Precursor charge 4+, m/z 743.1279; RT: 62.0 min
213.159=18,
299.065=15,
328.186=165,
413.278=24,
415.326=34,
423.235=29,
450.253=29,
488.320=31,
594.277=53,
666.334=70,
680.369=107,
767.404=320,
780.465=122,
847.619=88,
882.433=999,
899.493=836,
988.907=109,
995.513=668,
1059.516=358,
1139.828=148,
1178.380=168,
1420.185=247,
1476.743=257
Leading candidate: IVDIPPSAFAFDSNTGAGTIIDSGTVFTR (0.90)
PTMs: none; Calculated mass: 2968.4818 Da; Share of listed intensity explained: 52%; Observed mass: 2968.482 Da; Order taken from the database: I1-V2, I4-I20, G24-V26, F27-R29
Labelled peaks: 213.159 (b2) | 328.186 (b3) | 423.235 (y3) | 680.369 (y6) | 767.404 (y7) | 882.433 (y8) | 995.513 (y9) | 1420.185 (y28-17^2)

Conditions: The peptides result from digestion with trypsin. MS used: Q Exactive.